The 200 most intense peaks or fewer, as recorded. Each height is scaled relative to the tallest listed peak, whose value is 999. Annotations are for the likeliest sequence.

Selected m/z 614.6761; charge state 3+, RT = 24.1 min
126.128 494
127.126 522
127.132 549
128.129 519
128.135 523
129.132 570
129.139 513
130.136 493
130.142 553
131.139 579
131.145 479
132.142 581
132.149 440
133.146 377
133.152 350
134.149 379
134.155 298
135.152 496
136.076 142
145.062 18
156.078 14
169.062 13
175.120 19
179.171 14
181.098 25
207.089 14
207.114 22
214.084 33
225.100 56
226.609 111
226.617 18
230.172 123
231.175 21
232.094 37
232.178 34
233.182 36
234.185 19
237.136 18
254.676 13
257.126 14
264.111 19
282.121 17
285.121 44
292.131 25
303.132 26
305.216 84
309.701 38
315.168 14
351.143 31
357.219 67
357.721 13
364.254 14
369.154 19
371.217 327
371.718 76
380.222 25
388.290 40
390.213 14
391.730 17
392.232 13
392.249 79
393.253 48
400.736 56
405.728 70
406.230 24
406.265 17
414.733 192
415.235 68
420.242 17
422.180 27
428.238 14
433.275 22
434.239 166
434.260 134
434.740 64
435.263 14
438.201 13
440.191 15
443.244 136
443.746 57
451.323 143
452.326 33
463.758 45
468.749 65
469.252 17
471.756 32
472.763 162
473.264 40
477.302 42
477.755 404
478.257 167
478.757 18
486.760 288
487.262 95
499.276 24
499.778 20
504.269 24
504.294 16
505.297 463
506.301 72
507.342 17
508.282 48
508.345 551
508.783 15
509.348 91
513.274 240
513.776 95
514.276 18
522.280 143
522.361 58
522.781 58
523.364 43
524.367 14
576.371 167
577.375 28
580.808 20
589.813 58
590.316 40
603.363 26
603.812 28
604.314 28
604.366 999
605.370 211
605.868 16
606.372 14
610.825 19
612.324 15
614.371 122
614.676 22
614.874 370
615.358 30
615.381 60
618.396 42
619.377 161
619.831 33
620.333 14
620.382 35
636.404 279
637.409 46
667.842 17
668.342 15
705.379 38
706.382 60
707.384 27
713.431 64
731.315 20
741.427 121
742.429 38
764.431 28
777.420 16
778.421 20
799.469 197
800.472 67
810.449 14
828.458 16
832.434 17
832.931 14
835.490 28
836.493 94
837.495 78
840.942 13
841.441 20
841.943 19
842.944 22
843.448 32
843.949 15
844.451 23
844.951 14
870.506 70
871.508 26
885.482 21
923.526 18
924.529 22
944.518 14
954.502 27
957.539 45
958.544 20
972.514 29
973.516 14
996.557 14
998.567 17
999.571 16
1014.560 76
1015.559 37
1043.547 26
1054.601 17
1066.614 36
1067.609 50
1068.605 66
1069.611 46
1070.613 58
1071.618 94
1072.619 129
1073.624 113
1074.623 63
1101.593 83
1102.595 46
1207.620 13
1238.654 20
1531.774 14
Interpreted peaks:
| m/z | ion |
|---|---|
| 451.323 | y1 |
| 508.345 | y2 |
| 254.676 | y2^2 |
| 636.404 | y3 |
| 799.469 | y4 |
| 870.506 | y5 |
| 957.539 | y6 |
| 1014.560 | y7 |
| 1101.593 | y8 |
| 1238.654 | y9 |
| 619.831 | y9^2 |
| 434.260 | b1 |
| 505.297 | b2 |
| 604.366 | b3 |
| 741.427 | b4 |
| 371.217 | b4^2 |
| 828.458 | b5 |
| 414.733 | b5^2 |
| 885.482 | b6 |
| 443.244 | b6^2 |
| 972.514 | b7 |
| 486.760 | b7^2 |
| 1043.547 | b8 |
| 522.280 | b8^2 |
| 603.812 | b9^2 |
| 667.842 | b10^2 |
| 618.396 | y3-H2O |
| 619.377 | y3-NH3 |
| 996.557 | y7-H2O |
| 610.825 | y9-H2O^2 |
| 810.449 | b5-H2O |
| 405.728 | b5-H2O^2 |
| 434.239 | b6-H2O^2 |
| 954.502 | b7-H2O |
| 477.755 | b7-H2O^2 |
| 513.274 | b8-H2O^2 |
| 406.265 | a1 |
| 477.302 | a2 |
| 576.371 | a3 |
| 713.431 | a4 |
| 944.518 | a7 |
| 1015.559 | a8 |
| 614.676 | prec^3 |
| 145.062 | int. SG |
| 207.089 | int. HS-H2O |
| 214.084 | int. SGS-H2O |
| 225.100 | int. HS |
| 232.094 | int. SGS |
| 237.136 | int. VH |
| 264.111 | int. HSG-H2O |
| 282.121 | int. HSG |
| 292.131 | int. YQ |
| 303.132 | int. SGSA |
| 369.154 | int. HSGS |
| 136.076 | immonium Y |
| 305.216 | intact tag |
| 126.128 | tag reporter |
| 127.126 | tag reporter |
| 127.132 | tag reporter |
| 128.129 | tag reporter |
| 128.135 | tag reporter |
| 129.132 | tag reporter |
| 129.139 | tag reporter |
| 130.136 | tag reporter |
| 130.142 | tag reporter |
| 131.139 | tag reporter |
| 131.145 | tag reporter |
| 132.142 | tag reporter |
| 132.149 | tag reporter |
| 133.146 | tag reporter |
| 133.152 | tag reporter |
| 134.149 | tag reporter |
| 134.155 | tag reporter |
| 135.152 | tag reporter |
| 371.718 | b4^2 13C |
| 406.230 | b5-H2O^2 13C |
| 415.235 | b5^2 13C |
| 434.740 | b6-H2O^2 13C |
| 435.263 | b1 13C |
| 443.746 | b6^2 13C |
| 452.326 | y1 13C |
| 478.257 | b7-H2O^2 13C |
| 478.757 | b7-H2O^2 13C2 |
| 487.262 | b7^2 13C |
| 506.301 | b2 13C |
| 509.348 | y2 13C |
| 513.776 | b8-H2O^2 13C |
| 514.276 | b8-H2O^2 13C2 |
| 522.781 | b8^2 13C |
| 577.375 | a3 13C |
| 604.314 | b9^2 13C |
| 605.370 | b3 13C |
| 606.372 | b3 13C2 |
| 620.333 | y9^2 13C |
| 620.382 | y3-NH3 13C |
| 637.409 | y3 13C |
| 668.342 | b10^2 13C |
| 742.429 | b4 13C |
| 800.472 | y4 13C |
| 871.508 | y5 13C |
| 958.544 | y6 13C |
| 973.516 | b7 13C |
| 1102.595 | y8 13C |
Proposed sequence: (tmtpro)-EAVHSGSAYQGK(tmtpro) [0.99]
Molecular formula: C68[13C]14H130N18[15N]4O25
Monoisotopic mass: 1840.9929 Da
Error: +7.4 ppm
Share of listed intensity explained: 81%
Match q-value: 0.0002
From protein: Protein unc-80 homolog (Unc80, Q8BLN6)
Protein's organism: Mus musculus
Order taken from the database: none

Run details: Species sampled: Mus musculus. Experimental condition: run type: fraction series; material: neocortex; fraction: basic pH fraction 64. Digestion was done with trypsin. Fragmentation was carried out by HCD, with Orbitrap Exploris 480 as the instrument.